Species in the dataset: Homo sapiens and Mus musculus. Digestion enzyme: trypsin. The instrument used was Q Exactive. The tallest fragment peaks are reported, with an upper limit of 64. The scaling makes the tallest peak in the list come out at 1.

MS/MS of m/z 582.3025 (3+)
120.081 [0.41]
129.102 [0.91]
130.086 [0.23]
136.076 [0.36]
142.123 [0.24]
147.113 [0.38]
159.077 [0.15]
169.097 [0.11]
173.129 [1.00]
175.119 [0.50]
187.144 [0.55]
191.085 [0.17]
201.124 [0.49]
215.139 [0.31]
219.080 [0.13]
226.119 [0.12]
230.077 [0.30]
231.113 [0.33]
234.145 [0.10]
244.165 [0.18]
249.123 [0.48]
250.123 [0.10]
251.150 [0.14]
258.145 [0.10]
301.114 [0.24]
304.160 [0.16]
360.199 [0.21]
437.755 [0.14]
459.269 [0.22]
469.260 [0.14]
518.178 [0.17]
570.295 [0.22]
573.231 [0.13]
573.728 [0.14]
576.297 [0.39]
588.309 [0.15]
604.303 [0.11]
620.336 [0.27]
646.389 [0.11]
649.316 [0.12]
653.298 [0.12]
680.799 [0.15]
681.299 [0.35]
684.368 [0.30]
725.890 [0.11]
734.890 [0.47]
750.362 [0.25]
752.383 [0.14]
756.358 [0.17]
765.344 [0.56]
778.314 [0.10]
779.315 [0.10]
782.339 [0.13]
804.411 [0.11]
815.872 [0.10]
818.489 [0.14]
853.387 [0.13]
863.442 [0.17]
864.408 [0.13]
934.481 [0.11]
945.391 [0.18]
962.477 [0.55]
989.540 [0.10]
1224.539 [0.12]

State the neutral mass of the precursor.
1743.886 Da, obtained as 3 × (m/z − 1.00728).

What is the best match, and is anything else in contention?
EFTGAHIDIDKQKDK
Assignment confidence: 0.99

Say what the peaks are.
- y1, 147.113
- y5, 646.389
- y7++, 437.755
- y8, 989.540
- y10++, 620.336
- y12++, 684.368
- y13++, 734.890
- b7, 756.358
- y1-H2O, 129.102
- y1-NH3, 130.086
- y13-H2O++, 725.890
- b8-H2O, 853.387
- a2, 249.123
- parent-H2O+++, 576.297
- Imm-F, 120.081

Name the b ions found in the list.
b7.